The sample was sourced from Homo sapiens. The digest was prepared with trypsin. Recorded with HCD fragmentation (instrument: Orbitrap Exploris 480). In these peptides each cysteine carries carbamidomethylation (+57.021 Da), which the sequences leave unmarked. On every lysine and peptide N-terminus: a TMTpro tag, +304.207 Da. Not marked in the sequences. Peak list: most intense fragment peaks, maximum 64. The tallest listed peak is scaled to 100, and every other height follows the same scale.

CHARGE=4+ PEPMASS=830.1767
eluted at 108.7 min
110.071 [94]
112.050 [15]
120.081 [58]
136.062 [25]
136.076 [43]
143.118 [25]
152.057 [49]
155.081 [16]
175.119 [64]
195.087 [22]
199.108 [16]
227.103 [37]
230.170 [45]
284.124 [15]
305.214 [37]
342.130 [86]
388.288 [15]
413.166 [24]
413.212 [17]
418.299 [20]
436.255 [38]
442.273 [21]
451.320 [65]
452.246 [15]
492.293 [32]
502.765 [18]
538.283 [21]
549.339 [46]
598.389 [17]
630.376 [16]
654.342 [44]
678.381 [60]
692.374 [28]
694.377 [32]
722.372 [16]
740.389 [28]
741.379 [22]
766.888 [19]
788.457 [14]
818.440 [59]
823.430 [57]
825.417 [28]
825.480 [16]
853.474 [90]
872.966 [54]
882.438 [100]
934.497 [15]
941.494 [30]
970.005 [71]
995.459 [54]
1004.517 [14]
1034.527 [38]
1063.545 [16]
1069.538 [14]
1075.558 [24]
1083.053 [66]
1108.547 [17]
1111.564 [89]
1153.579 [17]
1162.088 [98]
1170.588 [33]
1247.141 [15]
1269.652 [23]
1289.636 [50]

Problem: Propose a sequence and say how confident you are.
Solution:
  MLEM(ox)GITGPEGHVLSRPEELEAEAVFR: 98%

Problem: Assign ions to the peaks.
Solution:
b5	882.438
y21 2+	1162.088
imm H	110.071
y20 2+	1111.564
y17 2+	970.005
y19 2+	1083.053
y1	175.119
b3	678.381
b5-CH4SO	818.440
imm F	120.081
y14 2+	823.430
y15 2+	872.966
y11	1289.636
b2	549.339
b1	436.255
y18 2+	1034.527
cleaved tag	305.214
internal PE	227.103
y4	492.293
y16 2+	941.494
y6	692.374
b4	825.417
internal GH	195.087
y20 3+	741.379
y13 2+	766.888
internal GP	155.081
internal PE-CO	199.108
y19 3+	722.372
y9	1063.545
y8	934.497
internal GPE	284.124
y23 2+	1247.141

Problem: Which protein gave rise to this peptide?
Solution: Dihydropyrimidinase-related protein 3 (DPYSL3, Q14195), residues 212 to 238.

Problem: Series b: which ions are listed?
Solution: b1, b2, b3, b4 and b5.

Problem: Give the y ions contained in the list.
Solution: y1, y4, y6, y8, y9, y11, y13, y14, y15, y16, y17, y18, y19, y20, y21 and y23.

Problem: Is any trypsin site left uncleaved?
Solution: None were missed.